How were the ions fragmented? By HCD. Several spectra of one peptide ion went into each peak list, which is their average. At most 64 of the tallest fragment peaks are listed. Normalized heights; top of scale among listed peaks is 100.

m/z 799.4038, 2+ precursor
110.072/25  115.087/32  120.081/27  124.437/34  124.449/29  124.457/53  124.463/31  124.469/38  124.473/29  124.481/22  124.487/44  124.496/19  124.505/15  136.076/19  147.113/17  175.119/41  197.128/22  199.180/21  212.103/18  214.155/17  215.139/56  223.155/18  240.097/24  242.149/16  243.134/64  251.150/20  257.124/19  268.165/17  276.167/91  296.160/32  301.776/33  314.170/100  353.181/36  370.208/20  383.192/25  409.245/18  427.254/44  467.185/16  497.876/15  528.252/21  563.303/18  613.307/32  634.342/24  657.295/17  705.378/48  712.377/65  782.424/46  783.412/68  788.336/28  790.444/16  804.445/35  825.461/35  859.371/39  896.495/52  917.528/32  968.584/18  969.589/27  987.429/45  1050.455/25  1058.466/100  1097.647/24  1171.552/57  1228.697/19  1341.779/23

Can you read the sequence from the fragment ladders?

At charge 2+, a precursor m/z of 799.4038 gives a neutral mass of 1596.793 Da.

y series, C-terminal end first, starting from the mass of water plus a proton (19.018):
y1 175.119: +156.101 = R
y2 276.167: +101.048 = T
y4 528.252: +252.085 = possibly D + H
y5 657.295: +129.043 = E
y6 788.336: +131.041 = M
y7 859.371: +71.035 = A
y8 987.429: +128.058 = Q
y9 1058.466: +71.037 = A
y10 1171.552: +113.086 = L/I
Final y -> MH+: 426.25 = a stretch of undetermined residues

Reading the b ions from the N-terminus, with a proton (1.007) as the start:
b2 243.134: +242.127 = possibly E + L/I, or K + N
b3 314.170: +71.036 = A
b4 427.254: +113.084 = L/I

Partial sequence: <gap 242.127>ALLAQAME<gap 252.085>TR. Any L could be I.

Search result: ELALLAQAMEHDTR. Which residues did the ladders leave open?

242.127: EL, 242.127 by calculation
252.085: HD, 252.086 by calculation
The peptide's calculated mass is 1596.793 Da.

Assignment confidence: 99%
Matched peaks:
110.072 → H immonium
175.119 → y1
215.139 → a2
243.134 → b2
276.167 → y2
296.160 → b3-H2O
314.170 → b3
409.245 → b4-H2O
427.254 → b4
528.252 → y4
657.295 → y5
788.336 → y6
859.371 → y7
987.429 → y8
1058.466 → y9
1171.552 → y10